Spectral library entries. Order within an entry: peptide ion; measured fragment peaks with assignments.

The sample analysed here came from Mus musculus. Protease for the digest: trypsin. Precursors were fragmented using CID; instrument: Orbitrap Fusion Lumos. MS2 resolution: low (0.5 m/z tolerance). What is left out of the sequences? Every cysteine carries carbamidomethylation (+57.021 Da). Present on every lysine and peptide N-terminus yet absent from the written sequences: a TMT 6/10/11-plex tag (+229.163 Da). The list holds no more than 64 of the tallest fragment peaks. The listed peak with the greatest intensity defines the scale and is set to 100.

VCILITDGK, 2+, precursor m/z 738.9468
{376.3, 28.6} y1, {433.4, 71.5} y2, {489.4, 18.1} b2, {539.5, 14.6}
{576.4, 20.0}, {582.4, 18.0}, {602.4, 26.6} b3, {607.6, 14.9}
{625.0, 14.6}, {635.7, 16.0}, {649.4, 33.9} y4, {656.1, 22.4}
{663.7, 21.9}, {673.4, 15.9}, {674.7, 14.6}, {677.7, 16.0}
{685.5, 18.4}, {689.9, 17.5}, {693.5, 15.2}, {695.6, 20.4}
{696.7, 15.7}, {698.7, 23.6}, {699.7, 26.5}, {703.8, 15.1}
{705.7, 16.7}, {707.1, 51.7}, {707.9, 22.4}, {708.5, 16.7}
{709.5, 16.3}, {711.3, 26.7}, {712.4, 37.8}, {714.5, 19.1}
{715.6, 40.4} b4, {716.7, 32.7}, {717.7, 43.0}, {718.6, 25.7}
{719.5, 21.1}, {721.2, 70.1}, {722.8, 22.6}, {723.4, 43.0}
{724.4, 24.2}, {726.8, 29.6}, {727.7, 35.0}, {729.4, 20.5}
{730.2, 56.9} parent-H2O^2, {762.6, 20.8} y5, {770.9, 71.4}, {771.7, 100.0}
{778.2, 14.6}, {819.9, 37.2}, {820.6, 21.6}, {828.6, 29.9} b5
{829.8, 17.1} b5 isotope, {855.7, 17.5}, {861.6, 16.9}, {873.2, 20.6}
{875.6, 25.2} y6, {945.6, 27.4}, {946.6, 15.1}, {972.3, 25.8}
{1044.6, 72.9} b7, {1148.7, 29.5} y8, {1318.8, 17.3}, {1319.8, 17.6}
Est. probability: 99%

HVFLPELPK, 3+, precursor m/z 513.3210
{230.2, 2.1}, {237.3, 1.8}, {301.2, 1.7}, {329.3, 4.7}
{340.2, 1.7}, {363.9, 1.2}, {372.3, 1.7}, {376.3, 1.7}
{399.4, 2.1}, {400.3, 100.0}, {401.1, 3.0}, {406.9, 6.8} y5^2
{414.3, 1.7}, {442.4, 1.1}, {456.7, 1.6}, {463.2, 1.2}
{469.3, 1.7}, {470.8, 1.8}, {473.4, 9.4} y2, {474.4, 1.3} y2 isotope
{477.0, 7.3} b6^2, {485.4, 30.4}, {486.1, 1.4}, {491.2, 1.6}
{493.1, 1.3}, {495.3, 4.6}, {496.3, 1.0}, {497.4, 1.6}
{498.8, 1.5}, {504.4, 3.2}, {533.4, 6.9} b7^2, {596.6, 1.7}
{613.4, 1.0}, {626.0, 1.0}, {726.5, 5.1} b4, {727.5, 2.0} b4 isotope
Est. probability: 95%

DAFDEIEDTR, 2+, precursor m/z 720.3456
{276.2, 39.1} y2, {345.2, 4.7} b1, {376.3, 4.6}, {591.4, 5.5}
{598.7, 7.5}, {601.1, 4.3}, {607.3, 4.6}, {633.4, 10.1} y5
{634.3, 5.6} y5 isotope, {641.3, 4.4}, {643.4, 4.9}, {645.8, 8.5}
{656.5, 11.3}, {662.6, 5.5}, {663.6, 4.0}, {670.0, 3.9}
{671.6, 8.1}, {678.4, 24.6} b4, {679.2, 4.4} b4 isotope, {684.5, 7.9}
{687.8, 4.5}, {688.5, 79.4}, {689.5, 5.0}, {692.5, 12.7}
{693.7, 9.3}, {698.6, 9.5}, {699.5, 8.5}, {702.5, 24.5}
{703.4, 6.5}, {704.3, 11.1}, {705.5, 7.8}, {706.4, 4.7}
{707.4, 9.1}, {708.3, 10.3}, {711.5, 22.0} parent-H2O^2, {741.7, 4.9}
{744.6, 5.9}, {762.4, 17.5} y6, {766.2, 5.8}, {769.2, 5.5}
{788.3, 6.4}, {797.6, 4.4}, {807.5, 13.7} b5, {808.5, 3.9} b5 isotope
{831.2, 4.5}, {856.8, 4.9}, {869.5, 4.8}, {871.9, 4.8}
{875.3, 4.4}, {888.3, 10.3}, {911.8, 5.6}, {920.5, 10.3} b6
{955.6, 6.0}, {959.5, 4.3}, {965.8, 5.0}, {978.3, 19.6}
{979.1, 5.1}, {1012.6, 6.9}, {1049.5, 10.4} b7, {1095.6, 5.5} y9
{1164.6, 100.0} b8, {1165.6, 13.5} b8 isotope, {1281.6, 4.7}, {1282.6, 4.5}
Est. probability: 99%